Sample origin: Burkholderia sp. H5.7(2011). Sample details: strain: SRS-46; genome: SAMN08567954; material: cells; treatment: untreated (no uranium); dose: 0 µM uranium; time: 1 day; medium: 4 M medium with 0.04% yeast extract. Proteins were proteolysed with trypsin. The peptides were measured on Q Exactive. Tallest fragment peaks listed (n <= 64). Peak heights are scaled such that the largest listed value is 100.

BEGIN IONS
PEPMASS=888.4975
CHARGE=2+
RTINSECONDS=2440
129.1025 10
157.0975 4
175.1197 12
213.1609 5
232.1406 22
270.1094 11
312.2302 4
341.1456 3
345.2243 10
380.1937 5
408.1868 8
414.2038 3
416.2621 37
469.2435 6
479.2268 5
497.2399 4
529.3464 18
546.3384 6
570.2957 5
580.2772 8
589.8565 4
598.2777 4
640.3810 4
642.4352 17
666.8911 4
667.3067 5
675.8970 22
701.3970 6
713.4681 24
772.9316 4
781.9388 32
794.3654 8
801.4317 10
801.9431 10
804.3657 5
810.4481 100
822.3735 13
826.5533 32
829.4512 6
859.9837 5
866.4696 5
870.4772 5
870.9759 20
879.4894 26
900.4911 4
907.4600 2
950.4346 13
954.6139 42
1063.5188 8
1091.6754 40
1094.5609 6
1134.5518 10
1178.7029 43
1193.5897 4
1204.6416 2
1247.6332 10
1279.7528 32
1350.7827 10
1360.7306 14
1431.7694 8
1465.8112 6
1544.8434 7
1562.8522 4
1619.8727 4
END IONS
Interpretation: GVGPDATSHQLALIALGR (near certain, 99%)
Molecular formula: C77H130N24O24
Calculated mass: 1774.9690 Da
Explained intensity: 89%
Order not fixed by the main ion series: none
Ions assigned: 129.10: a2; 157.10: b2; 175.12: y1; 232.14: y2; 270.11: internal-GPD; 341.15: internal-GPDA; 345.22: y3; 408.19: b5-H2O; 416.26: y4; 469.24: a6; 479.23: b6-H2O; 497.24: b6; 529.35: y5; 546.34: y10^2+; 580.28: b7-H2O; 589.86: y11^2+; 598.28: b7; 640.38: y12^2+; 642.44: y6; 666.89: y13-H2O^2+; 667.31: b8-H2O; 675.90: y13^2+; 713.47: y7; 772.93: b16^2+; 781.94: y15^2+; 801.43: b17^2+; 801.94: y16-NH3^2+; 804.37: b9-H2O; 810.45: y16^2+; 822.37: b9; 826.55: y8; 859.98: y17^2+; 879.49: precursor-H2O^2+; 950.43: b10; 954.61: y9; 1063.52: b11; 1091.68: y10; 1134.55: b12; 1178.70: y11; 1247.63: b13; 1279.75: y12; 1350.78: y13; 1360.73: b14; 1431.77: b15; 1465.81: y14; 1544.84: b16; 1562.85: y15; 1619.87: y16